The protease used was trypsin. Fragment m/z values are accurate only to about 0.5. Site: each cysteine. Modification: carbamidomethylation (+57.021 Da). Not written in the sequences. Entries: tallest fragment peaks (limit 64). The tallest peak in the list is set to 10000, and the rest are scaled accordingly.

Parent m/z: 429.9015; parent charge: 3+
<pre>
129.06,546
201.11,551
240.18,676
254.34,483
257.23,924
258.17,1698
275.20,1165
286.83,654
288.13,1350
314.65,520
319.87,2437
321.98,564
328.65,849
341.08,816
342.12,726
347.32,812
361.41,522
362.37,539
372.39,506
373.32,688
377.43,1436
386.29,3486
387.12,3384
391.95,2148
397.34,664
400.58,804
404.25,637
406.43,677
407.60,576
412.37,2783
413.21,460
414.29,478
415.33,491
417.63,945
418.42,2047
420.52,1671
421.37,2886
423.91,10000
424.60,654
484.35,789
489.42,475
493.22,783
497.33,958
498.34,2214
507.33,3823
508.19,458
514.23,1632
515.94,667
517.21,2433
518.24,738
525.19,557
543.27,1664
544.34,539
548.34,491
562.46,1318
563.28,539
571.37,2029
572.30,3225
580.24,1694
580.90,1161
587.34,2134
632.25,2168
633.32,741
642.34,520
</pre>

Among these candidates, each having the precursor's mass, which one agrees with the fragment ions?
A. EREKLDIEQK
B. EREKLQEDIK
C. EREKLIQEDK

EREKLDIEQK (A).

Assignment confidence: 0.99
Fragment annotation: y2 at 275.20, b5-H2O^2 at 319.87, b5^2 at 328.65, y6^2 at 373.32, b6^2 at 386.29, y3 at 404.25, parent-H2O^3 at 423.91, b8-H2O^2 at 498.34, b8^2 at 507.33, y4 at 517.21, y4 13C at 518.24, b4-H2O at 525.19, b4 at 543.27, b4 13C at 544.34, b9-H2O^2 at 562.46, y9^2 at 580.24, y5 at 632.25, y5 13C at 633.32